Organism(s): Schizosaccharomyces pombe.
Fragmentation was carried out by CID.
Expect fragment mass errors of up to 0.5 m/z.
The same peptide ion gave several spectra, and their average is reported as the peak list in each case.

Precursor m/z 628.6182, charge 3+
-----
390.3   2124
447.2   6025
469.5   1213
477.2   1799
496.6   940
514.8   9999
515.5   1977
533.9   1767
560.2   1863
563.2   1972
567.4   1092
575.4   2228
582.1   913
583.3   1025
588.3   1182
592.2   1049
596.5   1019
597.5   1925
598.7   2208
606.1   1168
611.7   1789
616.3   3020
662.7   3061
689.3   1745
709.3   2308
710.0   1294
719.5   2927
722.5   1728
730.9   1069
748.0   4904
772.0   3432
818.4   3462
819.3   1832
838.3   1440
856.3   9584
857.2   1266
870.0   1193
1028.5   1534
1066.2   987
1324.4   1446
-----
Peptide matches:
* IM(+15.99)AM(+15.99)DDFPIEELGNEK - good
Mods: oxidation on M2 and oxidation on M4; Formula: C80H126N18O30S2; Intensity explained: 67%; From protein: Sulfite reductase [NADPH] subunit beta (sir1, Q1K9C2); Protein positions: 759-774; Taxon: Schizosaccharomyces pombe; Order not fixed by the main ion series: I1-D6, N14-K16
Identified fragments:
-----
390.3   2124 (y3)
447.2   6025 (y4)
469.5   1213 (unknown)
477.2   1799 (b8++)
496.6   940 (unknown)
514.8   9999 (y9++)
515.5   1977 (unknown)
533.9   1767 (b9++)
560.2   1863 (y5)
563.2   1972 (unknown)
567.4   1092 (unknown)
575.4   2228 (unknown)
582.1   913 (unknown)
583.3   1025 (unknown)
588.3   1182 (y10++)
592.2   1049 (unknown)
596.5   1019 (unknown)
597.5   1925 (unknown)
598.7   2208 (b10++)
606.1   1168 (unknown)
611.7   1789 (unknown)
616.3   3020 (unknown)
662.7   3061 (b11++)
689.3   1745 (y6)
709.3   2308 (b6)
710.0   1294 (unknown)
719.5   2927 (b12++)
722.5   1728 (unknown)
730.9   1069 (unknown)
748.0   4904 (b13++)
772.0   3432 (unknown)
818.4   3462 (y7)
819.3   1832 (y7 isotope)
838.3   1440 (b7-H2O)
856.3   9584 (b7)
857.2   1266 (b7 isotope)
870.0   1193 (unknown)
1028.5   1534 (y9)
1066.2   987 (unknown)
1324.4   1446 (b11)
-----